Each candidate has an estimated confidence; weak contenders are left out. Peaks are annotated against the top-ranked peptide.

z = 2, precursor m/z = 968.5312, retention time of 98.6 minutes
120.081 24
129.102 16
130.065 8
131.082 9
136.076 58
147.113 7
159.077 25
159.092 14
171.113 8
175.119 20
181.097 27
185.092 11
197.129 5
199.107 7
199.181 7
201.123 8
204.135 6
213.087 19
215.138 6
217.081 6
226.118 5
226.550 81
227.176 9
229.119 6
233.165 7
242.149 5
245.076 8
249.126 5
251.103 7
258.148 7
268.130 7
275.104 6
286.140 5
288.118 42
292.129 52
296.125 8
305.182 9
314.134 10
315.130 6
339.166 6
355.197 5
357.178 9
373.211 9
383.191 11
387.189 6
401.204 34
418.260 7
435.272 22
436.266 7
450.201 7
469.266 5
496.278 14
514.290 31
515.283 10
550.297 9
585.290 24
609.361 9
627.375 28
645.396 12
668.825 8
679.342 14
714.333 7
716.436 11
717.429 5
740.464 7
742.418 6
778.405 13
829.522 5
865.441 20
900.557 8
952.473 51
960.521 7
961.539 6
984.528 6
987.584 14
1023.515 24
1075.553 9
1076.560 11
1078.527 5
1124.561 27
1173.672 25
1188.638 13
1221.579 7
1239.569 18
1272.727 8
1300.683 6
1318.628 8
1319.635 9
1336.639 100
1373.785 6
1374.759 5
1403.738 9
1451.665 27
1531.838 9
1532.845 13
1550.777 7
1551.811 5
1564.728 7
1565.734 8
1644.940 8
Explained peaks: 147.113 -> y1; 204.135 -> y2; 305.182 -> y3; 418.260 -> y4; 645.396 -> y7; 716.436 -> y8; 829.522 -> y9; 900.557 -> y10; 987.584 -> y11; 1173.672 -> y12; 1272.727 -> y13; 1373.785 -> y14; 1531.838 -> y16; 1644.940 -> y17; 292.129 -> b2; 129.102 -> y1-H2O; 627.375 -> y7-H2O; 275.104 -> b2-NH3; 242.149 -> internal-LAG; 373.211 -> internal-IGTT; 136.076 -> Imm-Y; 159.092 -> Imm-W; 1532.845 -> y16+i
Best match: YQIGTTVWSALAGGLLTGK [99%]
Chemical formula: C89H142N22O26
Calculated mass: 1935.0466 Da
Mass error: +0.7 ppm
Explained intensity: 24%
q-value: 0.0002

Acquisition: Organism of origin: Fomitopsis pinicola. Enzyme used for proteolysis: trypsin. Recorded on Orbitrap Exploris 480.